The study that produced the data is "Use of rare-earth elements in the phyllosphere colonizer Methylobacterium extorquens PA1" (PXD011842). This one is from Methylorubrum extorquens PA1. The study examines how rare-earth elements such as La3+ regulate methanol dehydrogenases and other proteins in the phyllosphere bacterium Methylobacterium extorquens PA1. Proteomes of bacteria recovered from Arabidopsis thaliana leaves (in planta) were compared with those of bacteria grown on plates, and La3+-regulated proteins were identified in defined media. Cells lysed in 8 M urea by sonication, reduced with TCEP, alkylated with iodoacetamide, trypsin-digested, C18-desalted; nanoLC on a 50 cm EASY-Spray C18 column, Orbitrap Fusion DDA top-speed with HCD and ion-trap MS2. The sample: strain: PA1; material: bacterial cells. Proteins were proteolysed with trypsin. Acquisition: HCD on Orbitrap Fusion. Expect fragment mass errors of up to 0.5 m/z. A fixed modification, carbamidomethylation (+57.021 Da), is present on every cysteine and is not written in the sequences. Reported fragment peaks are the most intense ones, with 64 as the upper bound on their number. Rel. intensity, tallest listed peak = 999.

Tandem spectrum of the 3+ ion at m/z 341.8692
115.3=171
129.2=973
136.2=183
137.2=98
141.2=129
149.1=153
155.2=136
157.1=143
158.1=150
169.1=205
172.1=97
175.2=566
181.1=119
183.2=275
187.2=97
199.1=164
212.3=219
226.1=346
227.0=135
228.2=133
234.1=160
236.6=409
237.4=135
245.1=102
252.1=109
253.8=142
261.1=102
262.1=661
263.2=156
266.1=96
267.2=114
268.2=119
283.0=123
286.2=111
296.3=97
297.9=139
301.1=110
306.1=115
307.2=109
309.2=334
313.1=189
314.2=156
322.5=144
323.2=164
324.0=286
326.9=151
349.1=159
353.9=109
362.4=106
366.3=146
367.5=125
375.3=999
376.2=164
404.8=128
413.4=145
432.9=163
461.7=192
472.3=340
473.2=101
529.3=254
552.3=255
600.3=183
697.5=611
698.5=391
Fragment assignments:
y1-H2O	157.1
y1-NH3	158.1
y1	175.2
b2-H2O	181.1
b2	199.1
y4++	236.6
y2-NH3	245.1
y2	262.1
b3-H2O	309.2
y3	375.3
y3 13C	376.2
y8++	413.4
y9++	461.7
y4	472.3
y4 13C	473.2
y5	529.3
b6	552.3
y6	600.3
y7	697.5
Plausible peptides:
  TPKPAGPLSR, probability 0.99
Calculated mass: 1022.5873 Da | Bond coverage: 9 of 9 | Order not shown by the fragments: none